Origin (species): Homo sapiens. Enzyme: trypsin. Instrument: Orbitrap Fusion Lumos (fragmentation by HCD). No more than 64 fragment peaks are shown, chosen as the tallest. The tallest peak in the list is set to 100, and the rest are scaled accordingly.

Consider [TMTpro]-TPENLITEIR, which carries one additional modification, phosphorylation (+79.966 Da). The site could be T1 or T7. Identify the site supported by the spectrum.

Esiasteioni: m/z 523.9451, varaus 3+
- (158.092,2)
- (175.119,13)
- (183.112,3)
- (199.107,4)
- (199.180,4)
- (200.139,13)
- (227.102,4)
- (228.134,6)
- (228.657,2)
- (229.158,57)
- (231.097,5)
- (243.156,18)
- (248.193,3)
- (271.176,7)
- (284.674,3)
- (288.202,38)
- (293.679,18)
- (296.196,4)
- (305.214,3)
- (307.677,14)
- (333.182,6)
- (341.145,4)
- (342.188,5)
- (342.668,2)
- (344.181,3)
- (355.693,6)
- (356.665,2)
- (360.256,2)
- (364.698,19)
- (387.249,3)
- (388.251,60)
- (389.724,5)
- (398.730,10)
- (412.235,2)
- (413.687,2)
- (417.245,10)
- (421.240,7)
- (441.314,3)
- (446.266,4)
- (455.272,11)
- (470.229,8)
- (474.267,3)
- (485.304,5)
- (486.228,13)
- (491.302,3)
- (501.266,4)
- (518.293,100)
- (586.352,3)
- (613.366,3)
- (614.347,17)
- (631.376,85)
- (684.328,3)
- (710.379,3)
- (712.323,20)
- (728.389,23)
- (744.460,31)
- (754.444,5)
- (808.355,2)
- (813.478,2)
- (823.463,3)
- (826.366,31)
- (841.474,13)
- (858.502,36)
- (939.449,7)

Placement on T1 fits y4 at 518.293, y5 at 631.376 and y7 at 858.502; placement on T7 does not. Answer: T1 ([TMTpro]-T[Phospho]PENLITEIR).

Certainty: near certain
What each peak is: y1-NH3 158.092, y1 175.119, internal PE-CO 199.107, internal NL-CO 200.139, internal PE 227.102, internal NL 228.134, internal TE 231.097, y2-NH3 271.176, y2 288.202, tag ion 305.214, y5-NH3^2 307.677, internal PEN 341.145, internal ITE 344.181, y3 417.245, y7-NH3^2 421.240, b2-H3PO4 485.304, b1 486.228, y4-NH3 501.266, y4 518.293, y5-H2O 613.366, b3-H3PO4 614.347, y5 631.376, a3 684.328, b3 712.323, b4-H3PO4 728.389, y6 744.460, b4-H2O 808.355, b4 826.366, b5-H3PO4 841.474, y7 858.502, b5 939.449